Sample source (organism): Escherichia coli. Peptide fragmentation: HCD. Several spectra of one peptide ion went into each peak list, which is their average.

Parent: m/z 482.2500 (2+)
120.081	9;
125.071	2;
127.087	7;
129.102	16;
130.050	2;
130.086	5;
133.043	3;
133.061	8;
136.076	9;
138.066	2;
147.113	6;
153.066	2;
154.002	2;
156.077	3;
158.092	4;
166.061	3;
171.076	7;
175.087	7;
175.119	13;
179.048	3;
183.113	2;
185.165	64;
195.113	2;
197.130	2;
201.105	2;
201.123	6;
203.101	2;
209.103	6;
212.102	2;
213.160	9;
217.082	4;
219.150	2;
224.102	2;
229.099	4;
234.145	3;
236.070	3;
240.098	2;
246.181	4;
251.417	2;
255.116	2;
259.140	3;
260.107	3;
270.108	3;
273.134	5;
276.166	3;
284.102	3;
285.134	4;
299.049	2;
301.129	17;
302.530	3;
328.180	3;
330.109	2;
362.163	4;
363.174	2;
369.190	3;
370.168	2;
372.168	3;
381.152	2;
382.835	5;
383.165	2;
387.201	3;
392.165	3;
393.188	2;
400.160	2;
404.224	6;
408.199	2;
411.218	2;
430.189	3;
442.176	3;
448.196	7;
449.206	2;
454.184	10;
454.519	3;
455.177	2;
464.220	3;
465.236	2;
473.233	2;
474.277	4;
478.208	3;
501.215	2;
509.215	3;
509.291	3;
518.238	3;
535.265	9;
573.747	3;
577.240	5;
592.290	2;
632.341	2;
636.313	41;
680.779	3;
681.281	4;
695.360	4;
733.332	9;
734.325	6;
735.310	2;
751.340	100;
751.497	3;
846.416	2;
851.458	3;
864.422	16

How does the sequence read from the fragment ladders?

A precursor at m/z 482.2500 with charge 2+ means a neutral mass of 962.485 Da.

For the y series, read from the C-terminus and start from water plus a proton (19.018):
y1 175.119: +156.101 = R
y2 276.166: +101.047 = T
y3 404.224: +128.058 = Q
y4 535.265: +131.041 = M
y5 636.313: +101.048 = T
y6 751.340: +115.027 = D
y7 864.422: +113.082 = L/I
From the end of the y ladder to the whole peptide (MH+): 99.07 = V

This spectrum was matched to VIDTMQTR, which has a computed mass of 962.486 Da. The mass differences alone cannot distinguish L from I.

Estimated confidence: near certain, 99%
Fragment assignments: 751.34 is y6 | 185.17 is a2 | 636.31 is y5 | 864.42 is y7 | 175.12 is y1 | 213.16 is b2 | 535.27 is y4 | 733.33 is y6-H2O | 734.33 is y6-H2O M+1 | 404.22 is y3 | 217.08 is DT internal | 158.09 is y1-NH3 | 276.17 is y2 | 387.20 is y3-NH3 | 259.14 is y2-NH3 | 518.24 is y4-NH3 | 260.11 is MQ internal | 846.42 is y7-H2O